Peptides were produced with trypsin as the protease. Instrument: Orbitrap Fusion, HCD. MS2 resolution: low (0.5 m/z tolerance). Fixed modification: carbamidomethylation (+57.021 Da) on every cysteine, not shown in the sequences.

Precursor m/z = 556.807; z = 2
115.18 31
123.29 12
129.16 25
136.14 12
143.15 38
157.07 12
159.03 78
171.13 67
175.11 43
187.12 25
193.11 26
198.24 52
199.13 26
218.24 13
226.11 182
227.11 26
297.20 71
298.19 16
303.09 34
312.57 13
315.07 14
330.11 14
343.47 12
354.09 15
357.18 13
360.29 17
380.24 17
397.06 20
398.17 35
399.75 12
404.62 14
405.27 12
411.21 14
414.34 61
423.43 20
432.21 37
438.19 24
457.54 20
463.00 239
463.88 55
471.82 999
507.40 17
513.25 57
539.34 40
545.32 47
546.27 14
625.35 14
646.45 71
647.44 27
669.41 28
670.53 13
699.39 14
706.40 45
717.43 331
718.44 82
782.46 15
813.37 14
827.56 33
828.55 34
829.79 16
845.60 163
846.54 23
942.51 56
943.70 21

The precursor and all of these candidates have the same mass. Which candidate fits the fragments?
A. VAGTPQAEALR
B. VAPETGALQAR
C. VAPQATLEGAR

The answer is C. Matched ions (b and y): 6 for A, 8 for B and 12 for C.

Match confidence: 0.99
Annotation: 143.15 a2 | 171.13 b2 | 175.11 y1 | 303.09 y3 | 432.21 y4 | 463.00 y9-H2O++ | 471.82 y9++ | 545.32 y5 | 546.27 y5 13C | 646.45 y6 | 647.44 y6 13C | 717.43 y7 | 718.44 y7 13C | 845.60 y8 | 846.54 y8 13C | 942.51 y9 | 943.70 y9 13C